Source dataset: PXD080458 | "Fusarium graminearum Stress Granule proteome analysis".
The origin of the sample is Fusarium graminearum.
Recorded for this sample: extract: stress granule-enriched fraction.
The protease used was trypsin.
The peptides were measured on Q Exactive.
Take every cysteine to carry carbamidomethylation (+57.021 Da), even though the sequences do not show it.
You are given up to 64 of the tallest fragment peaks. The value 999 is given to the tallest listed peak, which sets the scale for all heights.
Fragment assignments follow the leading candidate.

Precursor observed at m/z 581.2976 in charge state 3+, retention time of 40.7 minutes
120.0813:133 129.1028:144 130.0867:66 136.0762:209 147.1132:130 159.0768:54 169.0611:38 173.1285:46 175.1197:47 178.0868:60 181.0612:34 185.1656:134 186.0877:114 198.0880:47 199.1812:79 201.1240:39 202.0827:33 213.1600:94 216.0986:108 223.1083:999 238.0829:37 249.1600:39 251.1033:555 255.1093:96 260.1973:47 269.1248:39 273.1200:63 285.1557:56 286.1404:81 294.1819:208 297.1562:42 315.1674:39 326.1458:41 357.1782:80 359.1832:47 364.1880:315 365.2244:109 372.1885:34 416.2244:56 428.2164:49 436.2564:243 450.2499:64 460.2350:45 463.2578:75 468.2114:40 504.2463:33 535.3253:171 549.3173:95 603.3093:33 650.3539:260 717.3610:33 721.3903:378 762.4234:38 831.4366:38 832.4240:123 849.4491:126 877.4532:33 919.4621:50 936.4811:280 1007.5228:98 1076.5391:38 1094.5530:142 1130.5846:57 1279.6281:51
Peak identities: 147.1132 [y1 +K], 294.1819 [y2 +F], 436.2564 [y4 +AA], 535.3253 [y5 +V], 650.3539 [y6 +D], 721.3903 [y7 +A], 849.4491 [y8 +Q], 936.4811 [y9 +S], 1007.5228 [y10 +A], 1094.5530 [y11 +S], 1279.6281 [y13 +GQ], 251.1033 [b2 +SY], 364.1880 [b3 +I], 463.2578 [b4 +V], 129.1028 [y1-H2O], 130.0867 [y1-NH3], 831.4366 [y8-H2O], 832.4240 [y8-NH3], 416.2244 [y8-H2O(2+)], 919.4621 [y9-NH3], 460.2350 [y9-NH3(2+)], 1076.5391 [y11-H2O], 717.3610 [b7-H2O], 223.1083 [a2], 159.0768 [internal-SA], 185.1656 [internal-IV-CO], 186.0877 [internal-GQ], 198.0880 [internal-QS-H2O], 213.1600 [internal-IV], 216.0986 [internal-QS], 255.1093 [internal-GQS-H2O], 273.1200 [internal-GQS], 285.1557 [internal-VGQ], 286.1404 [internal-ADV], 357.1782 [internal-ADVA], 372.1885 [internal-VGQS], 120.0813 [F immonium], 136.0762 [Y immonium]
Peptide: SYIVGQSASQADVAAFK [0.99]
Elemental formula: C77H120N20O26
Monoisotopic mass: 1740.8683 Da
Mass error: +1.6 ppm
Matched intensity: 82%
Backbone bonds with an ion: 13 of 16
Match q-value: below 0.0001
Measured neutral mass: 1740.871 Da